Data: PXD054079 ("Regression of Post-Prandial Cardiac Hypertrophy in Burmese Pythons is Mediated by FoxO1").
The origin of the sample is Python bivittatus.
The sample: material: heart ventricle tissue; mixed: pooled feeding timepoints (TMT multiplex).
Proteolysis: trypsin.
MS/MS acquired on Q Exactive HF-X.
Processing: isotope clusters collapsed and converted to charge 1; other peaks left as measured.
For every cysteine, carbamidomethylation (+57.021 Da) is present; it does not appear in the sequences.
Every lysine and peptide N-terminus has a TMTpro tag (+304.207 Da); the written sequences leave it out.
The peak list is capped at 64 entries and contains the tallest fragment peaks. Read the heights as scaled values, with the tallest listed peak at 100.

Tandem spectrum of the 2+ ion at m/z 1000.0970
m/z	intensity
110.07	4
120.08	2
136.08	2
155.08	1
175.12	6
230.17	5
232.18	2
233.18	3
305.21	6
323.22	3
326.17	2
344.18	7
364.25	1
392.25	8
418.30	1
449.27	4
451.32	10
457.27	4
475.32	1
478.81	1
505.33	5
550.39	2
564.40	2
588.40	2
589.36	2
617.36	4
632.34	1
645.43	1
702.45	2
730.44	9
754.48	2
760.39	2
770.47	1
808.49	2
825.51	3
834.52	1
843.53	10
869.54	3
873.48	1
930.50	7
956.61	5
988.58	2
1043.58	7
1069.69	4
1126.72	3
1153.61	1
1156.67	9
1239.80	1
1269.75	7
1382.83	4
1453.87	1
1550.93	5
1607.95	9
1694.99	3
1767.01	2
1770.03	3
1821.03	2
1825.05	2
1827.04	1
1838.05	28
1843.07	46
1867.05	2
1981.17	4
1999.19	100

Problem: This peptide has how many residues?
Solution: Residues: 16.

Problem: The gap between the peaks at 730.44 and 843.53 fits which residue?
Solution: A difference of 113.09 is observed; it matches leucine or isoleucine (L/I), residue mass 113.08.

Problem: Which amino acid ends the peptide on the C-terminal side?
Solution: R, that is, arginine.

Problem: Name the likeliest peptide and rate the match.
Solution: SGPALIILGIQSLQER (0.99)

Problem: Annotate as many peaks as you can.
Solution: 1999.19: precursor, 843.53: b6, 1156.67: y10, 1607.95: y15, 730.44: b5, 392.25: b1, 1269.75: y11, 930.50: y8, 1043.58: y9, 305.21: intact tag, 175.12: y1, 956.61: b7, 1550.93: y14, 1069.69: b8, 449.27: b2, 617.36: b4, 1382.83: y12, 1126.72: b9, 825.51: b6-H2O, 760.39: y6, 589.36: a4, 702.45: a5, 364.25: a1, 632.34: y5, 1453.87: y13, 873.48: y7, 1239.80: b10

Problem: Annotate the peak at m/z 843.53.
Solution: m/z 843.53: b6, the first 6 residues (SGPALI), charge 1+.

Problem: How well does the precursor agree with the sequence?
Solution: m/z (calc) = 1000.0972; error = -0.2 ppm.

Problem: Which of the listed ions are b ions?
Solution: b1, b2, b4, b5, b6, b7, b8, b9 and b10.